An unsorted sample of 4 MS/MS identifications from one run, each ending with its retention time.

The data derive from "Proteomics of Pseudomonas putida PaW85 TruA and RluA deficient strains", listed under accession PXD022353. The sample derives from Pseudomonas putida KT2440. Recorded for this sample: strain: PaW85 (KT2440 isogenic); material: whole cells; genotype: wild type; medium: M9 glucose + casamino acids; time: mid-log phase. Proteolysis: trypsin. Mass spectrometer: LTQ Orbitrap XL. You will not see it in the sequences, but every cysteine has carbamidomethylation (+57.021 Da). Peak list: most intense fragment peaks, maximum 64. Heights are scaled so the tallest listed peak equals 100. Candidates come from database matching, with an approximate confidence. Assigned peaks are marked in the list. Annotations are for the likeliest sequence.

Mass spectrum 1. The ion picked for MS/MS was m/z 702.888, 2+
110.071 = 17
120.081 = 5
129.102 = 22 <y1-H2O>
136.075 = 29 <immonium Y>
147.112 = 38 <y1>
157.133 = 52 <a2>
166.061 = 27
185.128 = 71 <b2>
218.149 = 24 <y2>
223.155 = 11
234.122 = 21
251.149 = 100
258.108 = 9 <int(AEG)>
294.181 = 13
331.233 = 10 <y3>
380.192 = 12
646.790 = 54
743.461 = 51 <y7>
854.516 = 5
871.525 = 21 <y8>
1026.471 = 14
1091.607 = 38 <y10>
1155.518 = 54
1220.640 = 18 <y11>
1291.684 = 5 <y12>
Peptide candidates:
1. IAEGYQGELLLAK (0.99)
Eluted at 142.6 min

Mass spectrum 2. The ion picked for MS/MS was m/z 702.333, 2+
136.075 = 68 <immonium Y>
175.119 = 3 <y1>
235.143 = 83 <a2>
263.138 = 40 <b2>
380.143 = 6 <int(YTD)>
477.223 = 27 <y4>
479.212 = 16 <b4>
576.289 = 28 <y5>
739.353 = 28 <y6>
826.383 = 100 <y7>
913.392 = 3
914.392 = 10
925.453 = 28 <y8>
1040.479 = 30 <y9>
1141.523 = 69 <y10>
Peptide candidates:
1. VYTDVSYVACAR (0.99)
Eluted at 105.0 min

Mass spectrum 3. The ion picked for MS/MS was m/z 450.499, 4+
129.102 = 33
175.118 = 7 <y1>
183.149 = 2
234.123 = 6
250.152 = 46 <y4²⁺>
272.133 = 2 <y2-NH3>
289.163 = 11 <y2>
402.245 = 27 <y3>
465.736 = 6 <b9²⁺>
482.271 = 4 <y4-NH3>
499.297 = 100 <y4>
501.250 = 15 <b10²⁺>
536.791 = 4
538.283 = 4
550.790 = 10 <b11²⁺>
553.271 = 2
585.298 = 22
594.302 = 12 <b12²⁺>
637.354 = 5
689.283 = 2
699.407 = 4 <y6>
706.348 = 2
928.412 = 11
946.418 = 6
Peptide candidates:
1. KITGSDRGDAVSLPLNR (0.98)
Eluted at 87.4 min

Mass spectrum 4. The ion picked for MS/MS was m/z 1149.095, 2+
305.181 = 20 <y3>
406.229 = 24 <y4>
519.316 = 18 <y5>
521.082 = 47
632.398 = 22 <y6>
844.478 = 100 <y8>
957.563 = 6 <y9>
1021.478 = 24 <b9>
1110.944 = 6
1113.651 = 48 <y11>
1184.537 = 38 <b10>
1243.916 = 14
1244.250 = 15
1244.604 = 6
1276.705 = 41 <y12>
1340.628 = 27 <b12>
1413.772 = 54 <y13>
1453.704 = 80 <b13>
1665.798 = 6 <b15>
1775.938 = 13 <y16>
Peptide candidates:
1. TGSLYAYQHYGVIPDILTSAK (0.99)
Eluted at 192.3 min